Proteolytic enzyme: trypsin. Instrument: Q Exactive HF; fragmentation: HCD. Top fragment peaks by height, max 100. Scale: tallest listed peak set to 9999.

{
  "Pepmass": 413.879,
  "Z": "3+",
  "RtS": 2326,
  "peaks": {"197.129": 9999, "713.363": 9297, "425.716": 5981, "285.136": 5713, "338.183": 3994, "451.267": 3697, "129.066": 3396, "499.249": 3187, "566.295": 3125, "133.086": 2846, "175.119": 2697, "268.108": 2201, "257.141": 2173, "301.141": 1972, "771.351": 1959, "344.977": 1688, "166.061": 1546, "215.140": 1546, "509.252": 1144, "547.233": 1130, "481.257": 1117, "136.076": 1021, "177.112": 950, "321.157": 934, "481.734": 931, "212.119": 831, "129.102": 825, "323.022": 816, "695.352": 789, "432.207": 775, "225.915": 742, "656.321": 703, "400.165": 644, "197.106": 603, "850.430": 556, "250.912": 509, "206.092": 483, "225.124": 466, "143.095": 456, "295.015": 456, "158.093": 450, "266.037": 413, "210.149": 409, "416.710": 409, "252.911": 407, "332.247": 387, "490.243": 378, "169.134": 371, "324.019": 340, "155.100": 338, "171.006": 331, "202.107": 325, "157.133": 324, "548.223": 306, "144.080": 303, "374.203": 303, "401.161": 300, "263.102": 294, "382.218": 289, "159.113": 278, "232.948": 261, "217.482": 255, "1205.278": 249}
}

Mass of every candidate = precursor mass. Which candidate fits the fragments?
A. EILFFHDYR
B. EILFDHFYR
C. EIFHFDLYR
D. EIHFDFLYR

Answer: C
How many b and y ions does each candidate match? 3 for A, 3 for B, 8 for C and 5 for D.

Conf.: very high
Peak assignments: Imm-Y (136.076) | y(1)-NH3 (158.093) | y(1) (175.119) | a(2) (215.140) | b(2)-H2O (225.124) | FH-CO internal (257.141) | FD internal (263.102) | FH internal (285.136) | y(2)-NH3 (321.157) | y(2) (338.183) | HFD internal (400.165) | y(6)-H2O++ (416.710) | y(6)++ (425.716) | FHF internal (432.207) | y(3) (451.267) | y(7)-H2O++ (490.243) | y(7)++ (499.249) | b(4)-H2O (509.252) | FHFD internal (547.233) | y(4) (566.295) | b(5)-H2O (656.321) | y(5)-H2O (695.352) | y(5) (713.363) | b(6)-H2O (771.351) | y(6) (850.430)